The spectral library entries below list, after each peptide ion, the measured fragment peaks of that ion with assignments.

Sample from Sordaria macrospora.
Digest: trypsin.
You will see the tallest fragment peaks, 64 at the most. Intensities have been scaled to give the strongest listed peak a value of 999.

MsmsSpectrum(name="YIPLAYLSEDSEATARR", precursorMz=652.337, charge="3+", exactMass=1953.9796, mz_values=np.array([136.071,141.102,147.112,157.133,159.091,159.112,175.119,183.149,185.128,187.107,201.122,211.143,229.118,235.106,249.159,254.149,269.106,272.159,277.153,282.181,294.181,316.150,325.223,353.217,359.134,374.208,395.711,415.211,417.248,445.242,453.224,537.279,544.255,560.280,561.261,574.342,617.801,643.323,656.301,687.438,691.321,699.334,734.852,787.340,790.412,791.400,804.407,828.411,839.921,842.396,888.420,889.423,915.433,933.449,973.440,1032.518,1101.537,1104.500,1119.546,1121.494,1155.502,1217.573,1380.616,1660.825]), intensity_values=np.array([356,44,52,326,53,121,77,304,156,63,33,181,20,25,436,137,35,92,74,150,42,37,31,44,27,42,110,110,53,59,38,21,73,203,130,22,171,19,33,31,206,276,814,39,109,341,195,46,999,44,19,47,75,370,38,146,26,76,466,20,24,22,21,100]), ion=["","","","int(LA-CO)","","","y1","int(IP-CO)","int(LA)","","int(LS)","int(IP)","","int(AY)","a2","","","","b2","int(PLA)","","","","","","b3","y7++","","","int(PLAY)","y8++","","","y15+++","y10++","y5","y11++","","","","","y12++","y13++","","y7","y14++","","","y15++","","y8-NH3","","","","","","","y10-NH3","","","","y11-NH3","","y15-H2O"])
Certainty: 0.99

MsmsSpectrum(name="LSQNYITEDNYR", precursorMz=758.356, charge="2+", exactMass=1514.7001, mz_values=np.array([110.072,136.076,173.129,175.119,181.061,183.113,196.580,198.088,201.124,216.098,225.098,226.083,243.109,250.119,275.124,278.114,288.203,301.814,311.171,313.115,330.141,338.183,361.150,389.146,391.197,398.203,406.171,426.199,437.228,443.226,452.225,457.207,465.213,474.237,475.196,493.208,543.261,544.239,561.265,567.252,578.293,589.260,606.291,608.801,649.294,696.295,753.305,779.335,797.344,841.419,892.418,910.427,920.410,942.471,1073.491,1079.528,1152.522,1170.489,1187.535,1216.572,1298.549,1315.592,1402.607,1413.575]), intensity_values=np.array([69,69,49,67,16,35,36,17,36,96,33,34,66,25,27,39,34,75,56,29,64,32,30,49,48,19,39,41,74,46,206,30,18,44,17,47,18,19,98,142,33,69,85,17,50,200,16,30,999,41,23,877,27,131,414,174,16,81,463,24,51,32,47,41]), ion=["","Y immonium","a2","y1","","b2-H2O","","int(SQ-H2O)","b2","int(SQ)","","","int(QN)","int(NY-CO)","","int(NY)","","","b3-H2O","","int(SQN)","y2","","","int(NYI)","","int(QNY)","b4-NH3","","b4","y3","","","","","int(SQNY)","","","","y4","a5","b5-NH3","b5","","y10-H2O++","y5","","y6-H2O","y6","","y7-H2O","y7","","","y8","","","","y9","","","y10","",""])
Certainty: 0.99

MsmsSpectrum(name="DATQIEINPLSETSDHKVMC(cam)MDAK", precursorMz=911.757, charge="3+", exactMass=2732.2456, mz_values=np.array([197.129,212.103,214.155,218.150,230.113,242.113,243.134,270.109,287.136,288.118,305.146,325.187,333.177,374.189,398.167,416.177,451.230,511.249,529.266,592.290,624.247,640.292,658.303,676.327,689.272,694.339,730.326,755.284,765.361,810.374,820.343,823.381,854.351,894.424,1029.961,1043.509,1051.468,1093.988,1094.503,1103.015,1103.504,1103.986,1119.510,1151.036,1159.540,1160.048,1160.530,1165.639,1215.568,1321.564,1422.597,1551.658,1631.661,1638.716,1639.692,1745.745,1830.805,1847.809,1848.790,1848.828,1944.842,1962.876,1987.842,2075.954]), intensity_values=np.array([52,70,37,102,228,51,83,184,64,125,42,58,37,52,235,137,46,46,98,63,84,52,42,54,187,40,52,148,43,50,66,114,120,87,60,44,38,79,173,126,426,122,297,56,66,327,91,37,94,83,94,60,80,76,113,41,109,42,70,999,157,780,59,619]), ion=["","int(NP)","","y2","int(TQ)","","int(IE)","b3-H2O","","b3","","int(INP)","y3","","b4-H2O","b4","","b5-H2O","b5","","y5","b6-H2O","b6","","","","","y6","","","","","y7","","y18-NH3++","","","y19-H2O++","y19-NH3++","y19++","","","y9","y20-NH3++","y20++","","","","","y11","y12","y13","","y14","","","y16-H2O","","","y16","y17-H2O","y17","","y18"])
Certainty: 0.99